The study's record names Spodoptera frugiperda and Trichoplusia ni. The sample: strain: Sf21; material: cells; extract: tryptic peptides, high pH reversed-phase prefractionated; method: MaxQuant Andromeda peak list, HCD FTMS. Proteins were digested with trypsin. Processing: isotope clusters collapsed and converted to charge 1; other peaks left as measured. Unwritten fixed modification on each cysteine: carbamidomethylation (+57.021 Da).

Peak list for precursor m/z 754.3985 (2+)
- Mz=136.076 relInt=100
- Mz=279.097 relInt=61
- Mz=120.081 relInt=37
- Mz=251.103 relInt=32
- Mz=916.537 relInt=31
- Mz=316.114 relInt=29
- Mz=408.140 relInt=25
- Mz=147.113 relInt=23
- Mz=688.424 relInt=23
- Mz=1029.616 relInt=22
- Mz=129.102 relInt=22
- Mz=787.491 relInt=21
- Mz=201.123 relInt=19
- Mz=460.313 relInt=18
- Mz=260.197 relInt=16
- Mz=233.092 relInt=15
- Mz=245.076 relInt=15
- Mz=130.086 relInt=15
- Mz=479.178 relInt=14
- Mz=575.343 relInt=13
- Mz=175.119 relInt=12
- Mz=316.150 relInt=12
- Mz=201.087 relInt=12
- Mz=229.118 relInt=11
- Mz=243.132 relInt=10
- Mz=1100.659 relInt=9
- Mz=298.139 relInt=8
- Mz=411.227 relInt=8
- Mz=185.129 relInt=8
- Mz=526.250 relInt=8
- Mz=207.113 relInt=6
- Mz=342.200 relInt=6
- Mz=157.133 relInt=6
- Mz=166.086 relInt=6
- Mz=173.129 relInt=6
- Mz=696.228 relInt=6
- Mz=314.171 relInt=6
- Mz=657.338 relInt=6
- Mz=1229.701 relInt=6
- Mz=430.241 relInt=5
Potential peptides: {"YDEALEVLDSIIK": "99%"}
Modified residues: none
Monoisotopic mass: 1506.7817 Da
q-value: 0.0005
Precursor neutral mass: 1506.782 Da
Order taken from the database: Y1-D2, S10-I11
Explained peaks: [(136.076, "imm Y"), (279.097, "b2+"), (251.103, "a2+"), (916.537, "y8+"), (316.114, "internal DEA"), (408.140, "b3+"), (147.113, "y1+"), (688.424, "y6+"), (1029.616, "y9+"), (129.102, "y1-H2O+"), (787.491, "y7+"), (201.123, "internal SI"), (460.313, "y4+"), (260.197, "y2+"), (245.076, "internal DE"), (130.086, "y1-NH3+"), (479.178, "b4+"), (575.343, "y5+"), (316.150, "internal LDS"), (201.087, "internal EA"), (229.118, "internal EV"), (243.132, "internal LE"), (1100.659, "y10+"), (298.139, "internal LDS-H2O"), (185.129, "internal AL"), (342.200, "internal LEV"), (157.133, "internal AL-CO"), (173.129, "internal SI-CO"), (314.171, "internal EAL"), (1229.701, "y11+")]